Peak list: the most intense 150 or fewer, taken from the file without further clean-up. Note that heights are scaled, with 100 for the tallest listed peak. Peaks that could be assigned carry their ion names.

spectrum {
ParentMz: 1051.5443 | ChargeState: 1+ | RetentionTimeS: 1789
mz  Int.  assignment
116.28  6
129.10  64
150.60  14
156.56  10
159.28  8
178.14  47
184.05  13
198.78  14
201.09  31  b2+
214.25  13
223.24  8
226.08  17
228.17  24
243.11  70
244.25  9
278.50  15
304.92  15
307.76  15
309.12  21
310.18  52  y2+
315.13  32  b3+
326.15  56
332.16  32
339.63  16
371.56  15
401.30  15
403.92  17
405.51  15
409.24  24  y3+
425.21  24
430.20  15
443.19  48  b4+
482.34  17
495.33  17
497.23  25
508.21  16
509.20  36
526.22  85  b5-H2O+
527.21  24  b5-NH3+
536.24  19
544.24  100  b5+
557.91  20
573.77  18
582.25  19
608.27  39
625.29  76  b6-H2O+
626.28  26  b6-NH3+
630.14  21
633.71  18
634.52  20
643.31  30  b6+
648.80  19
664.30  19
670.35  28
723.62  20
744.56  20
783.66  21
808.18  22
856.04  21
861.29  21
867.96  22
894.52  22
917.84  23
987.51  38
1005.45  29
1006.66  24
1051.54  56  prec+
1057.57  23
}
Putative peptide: AENQTVVKY (near certain, 99%)
Mods: none
Formula: C46H74N12O16
Explained intensity: 32%
Bonds covered: 6 of 8
Protein match: Nuclear pore complex protein Nup160 (NUP160, Q12769)
Residues: 413-421
Precursor neutral mass: 1050.537 Da
Residues whose order the peaks leave open: A1-E2, K8-Y9

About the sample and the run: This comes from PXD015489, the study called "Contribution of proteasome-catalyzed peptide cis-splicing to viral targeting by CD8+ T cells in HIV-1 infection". The sample was sourced from Homo sapiens. Recorded for this sample: strain: C8166; material: T cell line cells; treatment: HIV-1 IIIB infection; extract: HLA class I-bound peptides (W6/32 immunoprecipitation). Prep note: protease digestion skipped. Which instrument? Orbitrap Fusion Lumos.